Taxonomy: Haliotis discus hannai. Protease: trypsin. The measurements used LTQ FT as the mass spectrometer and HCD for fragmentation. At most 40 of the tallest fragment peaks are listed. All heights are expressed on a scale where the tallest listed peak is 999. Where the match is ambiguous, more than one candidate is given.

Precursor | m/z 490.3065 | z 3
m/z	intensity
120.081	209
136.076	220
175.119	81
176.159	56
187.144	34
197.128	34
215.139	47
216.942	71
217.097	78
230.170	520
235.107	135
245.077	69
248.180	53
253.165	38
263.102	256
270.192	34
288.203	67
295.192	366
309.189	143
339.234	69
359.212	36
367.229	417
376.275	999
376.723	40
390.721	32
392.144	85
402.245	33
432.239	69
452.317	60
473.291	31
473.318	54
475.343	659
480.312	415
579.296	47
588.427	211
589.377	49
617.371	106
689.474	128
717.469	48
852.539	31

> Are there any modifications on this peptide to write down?
Yes, the following: a TMT 6/10/11-plex tag on the N-terminus and a TMT 6/10/11-plex tag on K8.

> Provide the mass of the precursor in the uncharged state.
The calculation (m/z − 1.00728) × 3 returns 1467.898 Da.

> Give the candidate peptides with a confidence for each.
  [TMT6plex]-HLHYTLVK[TMT6plex] - 0.99

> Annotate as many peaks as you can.
376.275 [y1]; 475.343 [y2]; 588.427 [y3]; 689.474 [y4]; 852.539 [y5]; 367.229 [b1]; 480.312 [b2]; 617.371 [b3]; 309.189 [b3²⁺]; 390.721 [b4²⁺]; 432.239 [b5-H2O²⁺]; 339.234 [a1]; 452.317 [a2]; 589.377 [a3]; 187.144 [int(TL-CO)]; 197.128 [int(TL-H2O)]; 215.139 [int(TL)]; 136.076 [immonium Y]; 230.170 [whole tag]

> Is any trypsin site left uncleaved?
No, none.

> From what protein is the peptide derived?
Alpha-1,4 glucan phosphorylase (Pyg, A0A4P2VS78), residues 36 to 43.